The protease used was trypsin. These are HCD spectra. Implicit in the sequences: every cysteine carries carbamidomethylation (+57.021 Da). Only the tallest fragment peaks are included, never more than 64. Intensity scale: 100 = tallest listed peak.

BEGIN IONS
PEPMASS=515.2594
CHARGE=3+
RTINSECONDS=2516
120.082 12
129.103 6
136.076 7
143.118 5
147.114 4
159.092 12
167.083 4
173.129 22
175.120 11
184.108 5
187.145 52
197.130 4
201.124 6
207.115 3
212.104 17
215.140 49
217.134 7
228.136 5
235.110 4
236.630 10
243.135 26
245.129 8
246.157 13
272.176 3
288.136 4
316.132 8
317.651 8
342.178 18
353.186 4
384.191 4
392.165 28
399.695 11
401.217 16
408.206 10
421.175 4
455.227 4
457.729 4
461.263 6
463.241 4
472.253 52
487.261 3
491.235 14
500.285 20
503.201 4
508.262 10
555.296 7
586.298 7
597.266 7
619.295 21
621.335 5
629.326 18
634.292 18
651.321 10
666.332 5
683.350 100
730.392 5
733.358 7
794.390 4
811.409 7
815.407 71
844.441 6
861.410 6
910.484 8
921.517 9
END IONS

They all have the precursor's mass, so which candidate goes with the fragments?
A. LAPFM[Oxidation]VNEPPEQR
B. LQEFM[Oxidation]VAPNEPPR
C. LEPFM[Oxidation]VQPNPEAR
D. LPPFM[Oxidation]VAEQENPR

Chosen: C (LEPFM[Oxidation]VQPNPEAR). How many b and y ions does each candidate match? 1 for A, 2 for B, 14 for C and 2 for D.

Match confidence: 0.99
Peak annotations: [(120.082, "immonium F"), (175.120, "y(1)"), (184.108, "int PN-CO"), (212.104, "int PN"), (215.140, "a(2)"), (217.134, "int PF-CO"), (228.136, "int VQ"), (236.630, "y(4)²⁺"), (243.135, "b(2)"), (245.129, "int PF"), (246.157, "y(2)"), (342.178, "y(6)²⁺"), (392.165, "int PFM[Oxidation]"), (455.227, "y(4)-NH3"), (472.253, "y(4)"), (487.261, "b(4)"), (491.235, "int PFM[Oxidation]V"), (586.298, "y(5)"), (619.295, "int PFM[Oxidation]VQ"), (634.292, "b(5)"), (651.321, "y(11)²⁺"), (683.350, "y(6)"), (733.358, "b(6)"), (794.390, "y(7)-NH3"), (811.409, "y(7)"), (910.484, "y(8)")]